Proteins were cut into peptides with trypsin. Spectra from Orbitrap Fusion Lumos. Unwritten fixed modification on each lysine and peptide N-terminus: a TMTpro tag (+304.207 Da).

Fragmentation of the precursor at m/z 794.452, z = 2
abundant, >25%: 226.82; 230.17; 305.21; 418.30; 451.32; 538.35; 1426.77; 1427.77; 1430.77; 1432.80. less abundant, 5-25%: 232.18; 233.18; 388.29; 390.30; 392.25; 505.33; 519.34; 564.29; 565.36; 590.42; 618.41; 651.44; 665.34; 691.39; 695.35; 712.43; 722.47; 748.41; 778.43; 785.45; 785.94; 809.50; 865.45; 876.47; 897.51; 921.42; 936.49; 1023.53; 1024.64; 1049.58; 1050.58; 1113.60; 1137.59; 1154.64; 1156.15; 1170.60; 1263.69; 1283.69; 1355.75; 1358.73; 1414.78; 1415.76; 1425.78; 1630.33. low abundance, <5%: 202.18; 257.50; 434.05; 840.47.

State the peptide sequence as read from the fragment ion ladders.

The neutral mass of the precursor (m/z 794.452, 2+) is 1586.889 Da.

y fragments, read from the C-terminus, starting with one water and one proton (19.018):
y1 451.32: +432.30 = K(+304.21)
y2 565.36: +114.04 = N
y3 712.43: +147.07 = F
y5 897.51: +185.08 = perhaps A + N, or G + Q (order unknown)
y 1170.60: +273.09 = a gap, not read here
Last y -> MH+ (whole peptide): 417.30 = L/I with the terminal +304.21

From the N-terminus, the b series, with one proton (1.007) as its origin:
b1 418.30: +417.29 = L/I with the terminal +304.21
b2 505.33: +87.03 = S
b 691.39: +186.06 = perhaps W, or A + D, or E + G (order unknown)
b 748.41: +57.02 = G
b 876.47: +128.06 = Q
b 1023.53: +147.06 = F
b 1137.59: +114.06 = N
Subtracting water and the last b ion from MH+: 432.30 = K(+304.21)

Result: LS<gap 186.06>GQFNK, incomplete where a mass is shown. I and L are not distinguished.

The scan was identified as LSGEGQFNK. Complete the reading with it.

- GE: calculated 186.064, observed 186.06
The whole peptide comes to 1586.891 Da, against 1586.889 measured.

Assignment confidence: very high, 99%
Assigned peaks: 451.32 is y1; 418.30 is b1; 305.21 is tag ion; 565.36 is y2; 785.45 is precursor-H2O++; 390.30 is a1; 691.39 is b4; 785.94 is precursor-NH3++; 876.47 is b6; 1137.59 is b8; 1170.60 is y8; 897.51 is y5; 712.43 is y3; 505.33 is b2; 1023.53 is b7; 748.41 is b5